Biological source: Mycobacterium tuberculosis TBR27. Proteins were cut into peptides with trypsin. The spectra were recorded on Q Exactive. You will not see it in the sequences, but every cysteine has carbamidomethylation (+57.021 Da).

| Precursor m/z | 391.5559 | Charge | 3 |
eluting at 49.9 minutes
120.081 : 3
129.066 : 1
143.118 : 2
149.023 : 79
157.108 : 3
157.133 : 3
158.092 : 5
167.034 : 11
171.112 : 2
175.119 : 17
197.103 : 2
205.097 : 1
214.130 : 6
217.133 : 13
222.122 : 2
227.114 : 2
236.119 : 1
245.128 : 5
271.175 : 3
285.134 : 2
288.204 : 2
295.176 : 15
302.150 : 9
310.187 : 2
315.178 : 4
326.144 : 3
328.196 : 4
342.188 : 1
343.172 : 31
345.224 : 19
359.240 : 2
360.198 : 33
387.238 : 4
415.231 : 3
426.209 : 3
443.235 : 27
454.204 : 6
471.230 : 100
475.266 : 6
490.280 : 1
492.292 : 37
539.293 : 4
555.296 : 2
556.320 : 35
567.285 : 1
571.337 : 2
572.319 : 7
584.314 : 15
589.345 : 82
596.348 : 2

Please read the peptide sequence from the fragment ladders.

Since the precursor at m/z 391.5559 has charge 3+, its neutral mass is 1171.646 Da.

The y series goes from the C-terminus, and its starting value is water plus a proton (19.018):
y1 175.119: +156.101 = R
y2 288.204: +113.085 = L/I
y3 345.224: +57.020 = G
y4 492.292: +147.068 = F
y5 589.345: +97.053 = P
Subtract the last y ion from the whole peptide (MH+): 583.31 = residues left unassigned

Series: b; read from: N-terminus; start: a proton (1.007):
b2 214.130: +213.123 = perhaps G + R, or N + V (order unknown)
b3 343.172: +129.042 = E
b4 471.230: +128.058 = Q
b5 584.314: +113.084 = L/I

From these steps alone: [213.123]EQLPFGLR. Each L may be isoleucine.

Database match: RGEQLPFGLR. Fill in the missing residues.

213.123: RG, 213.123 by calculation
Whole peptide: calculated 1171.646 Da, measured 1171.646.

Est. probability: 99%
Interpreted peaks: immonium F = 120.081 | internal GL-CO = 143.118 | y1-H2O = 157.108 | y1-NH3 = 158.092 | internal GL = 171.112 | y1 = 175.119 | b2-NH3 = 197.103 | internal FG = 205.097 | b2 = 214.130 | internal PF-CO = 217.133 | b4-H2O²⁺ = 227.114 | b4²⁺ = 236.119 | internal PF = 245.128 | y2-NH3 = 271.175 | y2 = 288.204 | y5²⁺ = 295.176 | internal PFG = 302.150 | a3 = 315.178 | b3-NH3 = 326.144 | y3-NH3 = 328.196 | b3 = 343.172 | y3 = 345.224 | internal LPFG = 415.231 | b8²⁺ = 443.235 | b4-NH3 = 454.204 | b4 = 471.230 | y4-NH3 = 475.266 | y4 = 492.292 | a5 = 556.320 | b5-NH3 = 567.285 | y5-NH3 = 572.319 | b5 = 584.314 | y5 = 589.345